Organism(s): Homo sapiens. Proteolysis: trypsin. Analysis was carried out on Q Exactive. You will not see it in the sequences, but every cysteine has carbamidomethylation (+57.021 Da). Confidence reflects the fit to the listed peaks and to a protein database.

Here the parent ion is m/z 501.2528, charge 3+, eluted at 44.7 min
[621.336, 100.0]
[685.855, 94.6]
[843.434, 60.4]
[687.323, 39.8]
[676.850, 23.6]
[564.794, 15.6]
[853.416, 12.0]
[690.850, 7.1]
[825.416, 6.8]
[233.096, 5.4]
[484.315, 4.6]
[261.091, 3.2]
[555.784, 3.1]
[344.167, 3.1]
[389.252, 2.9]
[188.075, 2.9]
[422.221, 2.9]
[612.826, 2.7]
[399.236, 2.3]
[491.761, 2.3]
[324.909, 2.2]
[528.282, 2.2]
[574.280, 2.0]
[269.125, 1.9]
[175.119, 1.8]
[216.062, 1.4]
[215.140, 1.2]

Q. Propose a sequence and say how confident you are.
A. MELERPGGNEITR - firm

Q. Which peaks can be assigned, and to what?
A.
y(1)	175.119
internal IT	215.140
a(2)	233.096
b(2)	261.091
y(3)	389.252
internal LER	399.236
y(8)^2	422.221
y(9)-NH3^2	491.761
internal ELER	528.282
y(10)-H2O^2	555.784
y(10)^2	564.794
y(11)-NH3^2	612.826
y(11)^2	621.336
y(12)-H2O^2	676.850
y(12)^2	685.855
y(8)-H2O	825.416
y(8)	843.434

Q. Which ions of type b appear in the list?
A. b2.

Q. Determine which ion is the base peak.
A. Peak at m/z 621.336, assigned y(11)^2: the last 11 residues (LERPGGNEITR), charge 2+.